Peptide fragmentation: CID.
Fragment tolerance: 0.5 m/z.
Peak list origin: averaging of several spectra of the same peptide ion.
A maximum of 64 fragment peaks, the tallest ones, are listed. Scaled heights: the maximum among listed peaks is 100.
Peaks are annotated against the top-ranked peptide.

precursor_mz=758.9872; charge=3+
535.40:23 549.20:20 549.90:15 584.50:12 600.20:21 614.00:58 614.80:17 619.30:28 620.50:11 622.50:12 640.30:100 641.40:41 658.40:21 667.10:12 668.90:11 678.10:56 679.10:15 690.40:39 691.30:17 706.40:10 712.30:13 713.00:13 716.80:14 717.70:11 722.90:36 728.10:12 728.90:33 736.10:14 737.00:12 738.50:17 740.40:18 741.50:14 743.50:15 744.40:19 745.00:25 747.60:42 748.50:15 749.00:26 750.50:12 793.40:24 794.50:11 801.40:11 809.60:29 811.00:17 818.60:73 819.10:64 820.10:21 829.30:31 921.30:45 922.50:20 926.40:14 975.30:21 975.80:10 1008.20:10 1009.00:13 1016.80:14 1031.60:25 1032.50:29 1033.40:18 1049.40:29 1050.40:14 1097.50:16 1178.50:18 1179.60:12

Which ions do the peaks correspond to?
619.30 is y6; 690.40 is y7; 921.30 is y9; 1049.40 is y10; 1178.50 is y11; 658.40 is y12 2+; 738.50 is y13 2+; 818.60 is y14 2+; 926.40 is y16 2+; 975.30 is y17 2+; 1031.60 is y18 2+; 640.30 is b6; 1097.50 is b9; 549.20 is b9 2+; 614.00 is b10 2+; 793.40 is b13 2+; 829.30 is b14 2+; 678.10 is b11 2+ or b18 3+; 641.40 is b6 isotope; 691.30 is y7 isotope; 1050.40 is y10 isotope; 1179.60 is y11 isotope

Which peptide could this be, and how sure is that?
GRLPTDC[Carbamidomethyl]C[Carbamidomethyl]HEQC[Carbamidomethyl]AAGC[Carbamidomethyl]TGPK
Estimated confidence: 0.99

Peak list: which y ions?
y6, y7, y9, y10, y11, y12, y13, y14, y16, y17 and y18.

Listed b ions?
b6, b9, b10, b13 and b14.

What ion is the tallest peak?
The peak at m/z 640.30 belongs to b6, i.e. the first 6 residues (GRLPTD), charge 1+.

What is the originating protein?
Receptor tyrosine-protein kinase erbB-2 (Erbb2, P06494), residues 230 to 249.